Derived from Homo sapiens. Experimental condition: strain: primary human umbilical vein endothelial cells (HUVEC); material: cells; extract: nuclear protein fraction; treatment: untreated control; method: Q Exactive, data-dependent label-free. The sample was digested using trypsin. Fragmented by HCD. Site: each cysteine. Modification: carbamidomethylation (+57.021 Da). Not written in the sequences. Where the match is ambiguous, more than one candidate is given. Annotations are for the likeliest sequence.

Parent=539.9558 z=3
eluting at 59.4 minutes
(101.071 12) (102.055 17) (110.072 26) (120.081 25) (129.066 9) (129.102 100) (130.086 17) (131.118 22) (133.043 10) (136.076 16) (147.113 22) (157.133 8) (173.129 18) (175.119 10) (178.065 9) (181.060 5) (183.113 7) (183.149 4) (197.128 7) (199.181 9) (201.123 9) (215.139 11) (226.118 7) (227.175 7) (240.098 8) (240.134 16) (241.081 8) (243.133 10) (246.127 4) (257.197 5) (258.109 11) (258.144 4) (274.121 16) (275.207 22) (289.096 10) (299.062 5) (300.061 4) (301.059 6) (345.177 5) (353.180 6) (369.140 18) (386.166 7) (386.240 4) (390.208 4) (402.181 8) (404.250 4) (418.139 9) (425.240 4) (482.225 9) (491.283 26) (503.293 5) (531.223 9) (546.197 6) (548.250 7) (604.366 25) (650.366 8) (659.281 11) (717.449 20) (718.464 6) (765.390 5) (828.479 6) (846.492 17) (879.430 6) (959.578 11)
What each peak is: 101.07 (Q immonium) | 102.06 (E immonium) | 129.10 (y1-H2O) | 130.09 (y1-NH3) | 133.04 (C(cam) immonium) | 147.11 (y1) | 246.13 (a2) | 257.20 (y2-H2O) | 274.12 (b2) | 275.21 (y2) | 345.18 (int. SEK) | 386.17 (int. QEQ) | 386.24 (y3-H2O) | 402.18 (b3) | 404.25 (y3) | 418.14 (int. CQE) | 491.28 (y4) | 531.22 (b4) | 546.20 (int. CQEQ) | 604.37 (y5) | 659.28 (b5) | 717.45 (y6) | 828.48 (y7-H2O) | 846.49 (y7) | 959.58 (y8)
Candidates, best first:
1) LCQEQLELLSEKK - 0.99
PTMs: only the fixed ones
Calculated mass: 1616.8444 Da
Explained intensity: 52%
Source protein: Caspase activity and apoptosis inhibitor 1 (CAAP1, Q9H8G2)
Position in protein: 178-190
Precursor neutral mass: 1616.846 Da
Stretches of unproven order: L1-C2